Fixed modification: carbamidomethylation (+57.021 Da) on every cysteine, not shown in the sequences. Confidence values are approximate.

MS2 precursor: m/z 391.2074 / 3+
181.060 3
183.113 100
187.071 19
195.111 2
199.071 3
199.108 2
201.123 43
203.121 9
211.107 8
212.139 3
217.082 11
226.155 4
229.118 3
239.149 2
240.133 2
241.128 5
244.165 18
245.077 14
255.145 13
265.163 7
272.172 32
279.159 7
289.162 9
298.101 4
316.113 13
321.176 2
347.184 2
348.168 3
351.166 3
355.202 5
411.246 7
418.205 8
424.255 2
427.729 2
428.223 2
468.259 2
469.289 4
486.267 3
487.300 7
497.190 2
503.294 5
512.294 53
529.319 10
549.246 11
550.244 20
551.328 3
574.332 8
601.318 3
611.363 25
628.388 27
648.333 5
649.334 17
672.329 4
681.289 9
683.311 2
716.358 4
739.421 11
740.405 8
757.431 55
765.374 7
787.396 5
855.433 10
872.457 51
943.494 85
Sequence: EVADEVTRPR (90%)
Modifications: none
Molecular formula: C48H82N16O18
Calculated mass: 1170.5993 Da
Precursor error: +0.9 ppm
Fragment annotation:
181.060 3 unknown
183.113 100 unknown
187.071 19 internal AD
195.111 2 unknown
199.071 3 unknown
199.108 2 unknown
201.123 43 a2
203.121 9 unknown
211.107 8 b2-H2O
212.139 3 unknown
217.082 11 internal DE-CO
226.155 4 unknown
229.118 3 b2
239.149 2 unknown
240.133 2 unknown
241.128 5 unknown
244.165 18 unknown
245.077 14 internal DE
255.145 13 y2-NH3
265.163 7 y4++
272.172 32 y2
279.159 7 unknown
289.162 9 unknown
298.101 4 internal ADE-H2O
316.113 13 internal ADE
321.176 2 unknown
347.184 2 unknown
348.168 3 unknown
351.166 3 unknown
355.202 5 unknown
411.246 7 y3-NH3
418.205 8 unknown
424.255 2 unknown
427.729 2 y7-H2O++
428.223 2 y7-NH3++
468.259 2 unknown
469.289 4 unknown
486.267 3 internal EVTR
487.300 7 unknown
497.190 2 unknown
503.294 5 unknown
512.294 53 y4-NH3
529.319 10 y4
549.246 11 unknown
550.244 20 unknown
551.328 3 unknown
574.332 8 unknown
601.318 3 unknown
611.363 25 y5-NH3
628.388 27 y5
648.333 5 unknown
649.334 17 unknown
672.329 4 unknown
681.289 9 unknown
683.311 2 unknown
716.358 4 unknown
739.421 11 y6-H2O
740.405 8 y6-NH3
757.431 55 y6
765.374 7 unknown
787.396 5 unknown
855.433 10 y7-NH3
872.457 51 y7
943.494 85 y8

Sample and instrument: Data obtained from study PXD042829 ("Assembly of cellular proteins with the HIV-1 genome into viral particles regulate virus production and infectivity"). The sample was sourced from Homo sapiens. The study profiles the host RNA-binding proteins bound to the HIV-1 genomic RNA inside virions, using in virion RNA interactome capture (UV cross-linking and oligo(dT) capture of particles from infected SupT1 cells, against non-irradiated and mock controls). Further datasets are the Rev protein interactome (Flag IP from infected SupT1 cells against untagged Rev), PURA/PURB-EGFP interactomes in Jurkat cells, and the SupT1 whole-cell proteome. Sample details: strain: SupT1; material: whole-cell lysate; dataset: whole-cell proteome. enzyme=trypsin. Mass spectrometer used: Q Exactive. Fragment peaks have been charge-reduced to 1+ wherever their charge could be determined.